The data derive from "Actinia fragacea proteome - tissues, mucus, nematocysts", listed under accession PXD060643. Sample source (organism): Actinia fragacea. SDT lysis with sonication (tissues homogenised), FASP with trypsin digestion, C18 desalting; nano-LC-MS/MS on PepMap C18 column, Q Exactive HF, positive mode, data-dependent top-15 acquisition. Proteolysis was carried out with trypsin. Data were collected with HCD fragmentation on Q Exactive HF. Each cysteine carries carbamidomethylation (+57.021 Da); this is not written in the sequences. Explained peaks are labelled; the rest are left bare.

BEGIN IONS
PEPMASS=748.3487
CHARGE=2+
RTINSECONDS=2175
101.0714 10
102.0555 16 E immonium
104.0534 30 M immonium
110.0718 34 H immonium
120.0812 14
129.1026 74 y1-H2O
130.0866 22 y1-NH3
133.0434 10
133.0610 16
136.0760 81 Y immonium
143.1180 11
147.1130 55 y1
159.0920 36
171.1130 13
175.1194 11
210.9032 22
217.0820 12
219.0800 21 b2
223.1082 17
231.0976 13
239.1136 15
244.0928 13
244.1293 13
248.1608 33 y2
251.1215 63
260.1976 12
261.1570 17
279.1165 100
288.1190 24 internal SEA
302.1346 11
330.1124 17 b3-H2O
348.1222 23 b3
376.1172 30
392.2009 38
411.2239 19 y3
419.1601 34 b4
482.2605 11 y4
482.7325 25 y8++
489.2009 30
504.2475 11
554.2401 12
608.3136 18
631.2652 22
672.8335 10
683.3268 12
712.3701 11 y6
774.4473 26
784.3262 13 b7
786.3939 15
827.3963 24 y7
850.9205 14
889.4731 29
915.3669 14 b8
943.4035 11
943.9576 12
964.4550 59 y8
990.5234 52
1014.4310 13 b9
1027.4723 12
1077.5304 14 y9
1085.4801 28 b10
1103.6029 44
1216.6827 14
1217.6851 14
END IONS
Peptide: MSEAIHDMVAYTK
Probability: 0.99
Mods: none
Chemical formula: C64H102N16O21S2
Calculated monoisotopic mass: 1494.6847 Da
Precursor mass error: -1.2 ppm
Share of listed intensity explained: 45%
Bonds covered: 11 of 12
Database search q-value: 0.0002
Source protein: Deoxynucleoside triphosphate triphosphohydrolase SAMHD1-like isoform X1 (LOC116297828, A0A6P8IB57)
Position in protein: 299-311
Precursor neutral mass: 1494.683 Da
Stretches of unproven order: M1-S2